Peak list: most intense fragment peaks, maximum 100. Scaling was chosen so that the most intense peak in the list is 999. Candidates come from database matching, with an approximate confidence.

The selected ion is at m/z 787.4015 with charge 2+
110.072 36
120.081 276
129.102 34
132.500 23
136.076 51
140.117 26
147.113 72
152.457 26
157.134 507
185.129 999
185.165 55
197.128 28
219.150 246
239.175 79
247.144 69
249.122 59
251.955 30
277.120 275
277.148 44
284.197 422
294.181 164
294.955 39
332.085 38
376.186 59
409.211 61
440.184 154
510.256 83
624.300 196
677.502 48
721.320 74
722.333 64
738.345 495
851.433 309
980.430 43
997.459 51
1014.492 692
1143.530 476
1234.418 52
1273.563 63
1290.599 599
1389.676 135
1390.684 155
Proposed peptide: ALVFEYINNTDFK [99%]
Modifications: none | Molecular formula: C74H108N16O22 | Calculated mass: 1572.7824 Da | Error: +3.8 ppm | Explained intensity: 91% | Bond coverage: 11 of 12 | From protein: Casein kinase II subunit alpha' (CSNK2A2, P19784) | Protein positions: 111-123
Ion assignments: 147.113 (y1) | 294.181 (y2) | 409.211 (y3) | 510.256 (y4) | 624.300 (y5) | 738.345 (y6) | 851.433 (y7) | 1014.492 (y8) | 1143.530 (y9) | 1290.599 (y10) | 1389.676 (y11) | 185.129 (b2) | 284.197 (b3) | 129.102 (y1-H2O) | 721.320 (y6-NH3) | 997.459 (y8-NH3) | 1273.563 (y10-NH3) | 157.134 (a2) | 219.150 (internal VF-CO) | 247.144 (internal VF) | 249.122 (internal FE-CO) | 277.120 (internal FE) | 376.186 (internal VFE) | 440.184 (internal FEY) | 120.081 (Imm-F) | 136.076 (Imm-Y) | 1390.684 (y11 iso1)

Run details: Species of origin: Homo sapiens. Method used for fragmentation: HCD.